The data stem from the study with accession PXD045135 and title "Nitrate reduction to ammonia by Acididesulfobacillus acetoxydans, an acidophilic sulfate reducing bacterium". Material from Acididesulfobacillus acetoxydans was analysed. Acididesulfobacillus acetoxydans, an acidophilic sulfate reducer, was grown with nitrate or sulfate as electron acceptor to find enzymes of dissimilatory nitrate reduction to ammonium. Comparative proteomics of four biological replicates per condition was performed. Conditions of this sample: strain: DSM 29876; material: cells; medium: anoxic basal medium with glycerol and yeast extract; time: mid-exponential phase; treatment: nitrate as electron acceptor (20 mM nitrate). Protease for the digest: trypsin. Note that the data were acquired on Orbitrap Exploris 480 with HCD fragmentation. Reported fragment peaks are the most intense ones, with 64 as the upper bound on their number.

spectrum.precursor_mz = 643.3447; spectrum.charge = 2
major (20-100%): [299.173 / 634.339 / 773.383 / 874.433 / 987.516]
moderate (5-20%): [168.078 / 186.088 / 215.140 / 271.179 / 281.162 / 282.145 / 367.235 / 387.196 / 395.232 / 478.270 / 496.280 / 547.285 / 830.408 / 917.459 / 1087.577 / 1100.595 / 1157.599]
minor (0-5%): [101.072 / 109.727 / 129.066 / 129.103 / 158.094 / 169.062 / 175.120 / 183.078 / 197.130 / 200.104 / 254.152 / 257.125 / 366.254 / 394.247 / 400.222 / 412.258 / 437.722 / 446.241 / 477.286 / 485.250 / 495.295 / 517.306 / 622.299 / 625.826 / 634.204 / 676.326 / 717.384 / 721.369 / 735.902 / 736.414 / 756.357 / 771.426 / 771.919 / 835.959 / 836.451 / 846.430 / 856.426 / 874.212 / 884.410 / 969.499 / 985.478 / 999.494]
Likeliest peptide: QGIITPETAAER
Estimated probability: 99%
Molecular formula: C54H92N16O20
Calculated mass: 1284.6674 Da
Explained intensity: 80%
Cleavages seen: 8 of 11
Protein match: Twitching mobility protein (DEACI_1537, A0A8S0WP09)
Position in protein: 328-339
Stretches of unproven order: Q1-G2, A9-E11
Fragment annotation: y1 = 175.120 | y4 = 446.241 | y5 = 547.285 | y6 = 676.326 | y7 = 773.383 | y7²⁺ = 387.196 | y8 = 874.433 | y8²⁺ = 437.722 | y9 = 987.516 | y10 = 1100.595 | b2 = 186.088 | b3 = 299.173 | b4 = 412.258 | y7-NH3 = 756.357 | y8-H2O = 856.426 | y9-H2O = 969.499 | y9-H2O²⁺ = 485.250 | b2-H2O = 168.078 | b2-NH3 = 169.062 | b3-H2O = 281.162 | b3-NH3 = 282.145 | b4-H2O = 394.247 | b4-NH3 = 395.232 | b5-H2O = 495.295 | b5-NH3 = 496.280 | a1 = 101.072 | a2 = 158.094 | a3 = 271.179 | parent-H2O²⁺ = 634.339 | int. IT-H2O = 197.130 | int. IT = 215.140
Probably mixed in: AQGLAEAEAVEAK (2+, m/z 643.84): b2 = 200.104 | b3 = 257.125 | y7 = 717.384 | y8 = 846.430 | y9 = 917.459